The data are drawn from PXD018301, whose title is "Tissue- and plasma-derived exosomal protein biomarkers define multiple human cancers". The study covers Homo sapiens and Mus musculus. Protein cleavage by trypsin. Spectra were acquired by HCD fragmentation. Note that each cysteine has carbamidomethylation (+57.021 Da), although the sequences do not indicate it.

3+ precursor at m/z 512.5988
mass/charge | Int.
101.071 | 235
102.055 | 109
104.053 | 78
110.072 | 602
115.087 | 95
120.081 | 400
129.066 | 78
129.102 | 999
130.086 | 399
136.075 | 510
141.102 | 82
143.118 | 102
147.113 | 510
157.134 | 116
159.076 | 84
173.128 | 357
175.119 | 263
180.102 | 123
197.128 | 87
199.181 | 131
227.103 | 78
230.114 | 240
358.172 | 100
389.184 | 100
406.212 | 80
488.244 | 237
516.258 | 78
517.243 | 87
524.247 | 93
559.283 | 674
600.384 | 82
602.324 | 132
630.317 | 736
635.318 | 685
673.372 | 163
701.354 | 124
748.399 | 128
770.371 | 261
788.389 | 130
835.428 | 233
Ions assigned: 147.11 is y1, 406.21 is y3, 635.32 is y5, 748.40 is y6, 835.43 is y7, 488.24 is b4, 559.28 is b5, 630.32 is b6, 701.35 is b7, 788.39 is b8, 129.10 is y1-H2O, 130.09 is y1-NH3, 389.18 is y3-NH3, 517.24 is y4-NH3, 516.26 is y10-NH3++, 770.37 is b8-H2O, 602.32 is a6, 159.08 is internal-AS, 230.11 is internal-TQ, 358.17 is internal-TQQ, 101.07 is imm. Q, 102.06 is imm. E, 104.05 is imm. M
Call: RTETAAASLTQQMK
Estimated confidence: very high, 99%
Molecular formula: C62H110N20O23S; Calculated monoisotopic mass: 1534.7773 Da; Error: -1.8 ppm; Cleavages seen: 8 of 13; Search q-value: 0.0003; Protein match: Centrosomal protein of 55 kDa (Cep55, Q8BT07); Residues: 208-221; Observed mass: 1534.775 Da